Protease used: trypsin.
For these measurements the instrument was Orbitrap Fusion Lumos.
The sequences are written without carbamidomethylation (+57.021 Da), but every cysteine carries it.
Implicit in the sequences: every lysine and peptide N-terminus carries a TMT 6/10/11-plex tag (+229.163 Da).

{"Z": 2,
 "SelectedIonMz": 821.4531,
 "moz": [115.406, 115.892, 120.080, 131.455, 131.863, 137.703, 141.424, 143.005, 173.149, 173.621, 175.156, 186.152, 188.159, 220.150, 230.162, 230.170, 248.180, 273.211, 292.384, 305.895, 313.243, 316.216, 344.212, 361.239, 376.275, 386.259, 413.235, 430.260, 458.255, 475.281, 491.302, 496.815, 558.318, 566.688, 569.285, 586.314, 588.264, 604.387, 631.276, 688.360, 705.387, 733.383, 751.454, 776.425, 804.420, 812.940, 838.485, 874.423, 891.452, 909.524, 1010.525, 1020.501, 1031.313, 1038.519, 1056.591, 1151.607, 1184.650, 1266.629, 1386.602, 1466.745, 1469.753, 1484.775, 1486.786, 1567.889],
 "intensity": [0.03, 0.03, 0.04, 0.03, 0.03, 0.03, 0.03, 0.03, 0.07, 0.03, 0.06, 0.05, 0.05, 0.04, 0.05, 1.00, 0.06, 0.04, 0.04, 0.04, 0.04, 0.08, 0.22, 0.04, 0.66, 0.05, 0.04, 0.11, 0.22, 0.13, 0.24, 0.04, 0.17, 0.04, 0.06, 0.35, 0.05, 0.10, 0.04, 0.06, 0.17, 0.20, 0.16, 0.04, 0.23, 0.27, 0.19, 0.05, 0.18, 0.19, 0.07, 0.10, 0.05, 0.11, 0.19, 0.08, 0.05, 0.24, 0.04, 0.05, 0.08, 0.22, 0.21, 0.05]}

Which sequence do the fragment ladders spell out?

Precursor at m/z 821.4531 and 2+, hence neutral mass 1640.892 Da.

y series, reading in from the C-terminus, initial value water plus a proton (19.018):
y1 376.275: +357.257 = K(+229.16)
y2 491.302: +115.027 = D
y3 604.387: +113.085 = L/I
y4 751.454: +147.067 = F
y5 838.485: +87.031 = S
y6 909.524: +71.039 = A
y7 1056.591: +147.067 = F
y8 1184.650: +128.059 = Q
Last y -> MH+ (whole peptide): 457.25 = a gap that could be M + P, or N + N, after taking off the terminal +229.16

b ladder as read from the N-terminus, with a proton (1.007) as the base:
b1 344.212: +343.205 = N with the terminal +229.16
b2 458.255: +114.043 = N
b3 586.314: +128.059 = Q
b4 733.383: +147.069 = F
b5 804.420: +71.037 = A
b6 891.452: +87.032 = S
b7 1038.519: +147.067 = F
b8 1151.607: +113.088 = L/I
b9 1266.629: +115.022 = D
From the last b ion to the whole peptide (MH+, less water): 357.26 = K(+229.16)

The match is NNQFASFIDK (calculated mass 1640.893 Da). The steps do not tell L from I, so the letters chosen there are not shown by the ladders.

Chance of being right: 0.99
Peak assignments: 376.275 = y1; 491.302 = y2; 604.387 = y3; 751.454 = y4; 838.485 = y5; 909.524 = y6; 1056.591 = y7; 1184.650 = y8; 344.212 = b1; 458.255 = b2; 586.314 = b3; 733.383 = b4; 804.420 = b5; 891.452 = b6; 1038.519 = b7; 1151.607 = b8; 1266.629 = b9; 569.285 = b3-NH3; 874.423 = b6-NH3; 1020.501 = b7-H2O; 316.216 = a1; 430.260 = a2; 558.318 = a3; 705.387 = a4; 776.425 = a5; 1010.525 = a7; 812.940 = precursor-NH3^2+; 120.080 = F immonium; 230.170 = whole tag